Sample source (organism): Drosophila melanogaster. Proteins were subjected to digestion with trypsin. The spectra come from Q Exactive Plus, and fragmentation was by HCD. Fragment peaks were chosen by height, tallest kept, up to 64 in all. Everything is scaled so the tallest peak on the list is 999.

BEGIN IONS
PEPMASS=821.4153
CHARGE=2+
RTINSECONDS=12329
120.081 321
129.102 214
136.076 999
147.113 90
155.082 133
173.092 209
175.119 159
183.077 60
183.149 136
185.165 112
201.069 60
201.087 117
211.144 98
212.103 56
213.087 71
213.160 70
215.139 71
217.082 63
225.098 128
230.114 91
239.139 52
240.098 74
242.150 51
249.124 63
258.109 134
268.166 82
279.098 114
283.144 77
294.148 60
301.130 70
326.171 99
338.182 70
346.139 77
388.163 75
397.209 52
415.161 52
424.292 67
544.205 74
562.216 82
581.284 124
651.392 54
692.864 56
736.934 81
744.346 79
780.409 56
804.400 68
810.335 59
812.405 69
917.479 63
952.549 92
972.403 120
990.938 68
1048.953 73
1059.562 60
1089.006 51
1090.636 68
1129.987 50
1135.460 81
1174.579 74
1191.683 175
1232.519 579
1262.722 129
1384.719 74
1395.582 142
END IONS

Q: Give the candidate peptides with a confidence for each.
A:
  QEPLDAAIYYLAM(+15.99)K (confidence 99%)

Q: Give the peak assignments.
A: y1-18 at 129.102, imm Y at 136.076, y1 at 147.113, a2 at 230.114, b2-18 at 240.098, b2 at 258.109, y2 at 294.148, internal-PLD at 326.171, internal-PLDA at 397.209, y12^2 at 692.864, y6 at 804.400, precursor-18^2 at 812.405, y7 at 917.479, y9 at 1059.562, y10 at 1174.579, y12 at 1384.719

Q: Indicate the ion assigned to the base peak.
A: What appears at m/z 136.076 is imm Y, namely the immonium ion of tyrosine.

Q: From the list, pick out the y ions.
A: y1, y2, y6, y7, y9, y10 and y12.

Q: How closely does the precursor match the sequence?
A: The calculated value is m/z 821.4133, and the resulting error is +2.5 ppm.